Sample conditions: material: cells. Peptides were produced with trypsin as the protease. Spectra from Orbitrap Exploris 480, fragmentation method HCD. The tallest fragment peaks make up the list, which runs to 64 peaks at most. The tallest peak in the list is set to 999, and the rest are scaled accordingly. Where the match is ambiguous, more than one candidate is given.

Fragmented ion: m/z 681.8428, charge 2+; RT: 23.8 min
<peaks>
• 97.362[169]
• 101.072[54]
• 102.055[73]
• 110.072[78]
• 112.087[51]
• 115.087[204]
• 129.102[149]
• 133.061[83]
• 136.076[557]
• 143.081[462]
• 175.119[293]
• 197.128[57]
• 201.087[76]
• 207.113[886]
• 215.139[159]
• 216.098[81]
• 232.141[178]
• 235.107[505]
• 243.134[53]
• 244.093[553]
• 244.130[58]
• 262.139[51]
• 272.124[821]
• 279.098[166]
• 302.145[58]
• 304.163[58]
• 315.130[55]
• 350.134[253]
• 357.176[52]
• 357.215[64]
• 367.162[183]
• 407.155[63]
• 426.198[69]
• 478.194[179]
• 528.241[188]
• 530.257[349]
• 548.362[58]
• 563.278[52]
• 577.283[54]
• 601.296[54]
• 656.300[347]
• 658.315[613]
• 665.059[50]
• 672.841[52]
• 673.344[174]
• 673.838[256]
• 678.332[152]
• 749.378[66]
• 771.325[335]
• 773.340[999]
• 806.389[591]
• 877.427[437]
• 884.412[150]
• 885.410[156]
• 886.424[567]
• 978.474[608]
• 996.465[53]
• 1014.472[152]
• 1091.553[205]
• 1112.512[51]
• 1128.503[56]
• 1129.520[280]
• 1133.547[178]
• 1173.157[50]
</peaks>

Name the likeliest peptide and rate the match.
AAEITAGATTDVDK [high, 99%]

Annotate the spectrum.
m/z 102.055: Imm-E
m/z 115.087: a2
m/z 129.102: y1-H2O
m/z 143.081: b2
m/z 244.130: a3
m/z 262.139: y2
m/z 272.124: b3
m/z 577.283: y5
m/z 672.841: precursor-H2O++
m/z 678.332: y6
m/z 806.389: y8
m/z 877.427: y9
m/z 978.474: y10
m/z 1091.553: y11
Probably mixed in: AYDQIDGAPEER (2+), giving y1 175.119, b2 235.107, y2 304.163, b3 350.134, b4 478.194, y4 530.257, y5 601.296, y6 658.315, y7 773.340, y8 886.424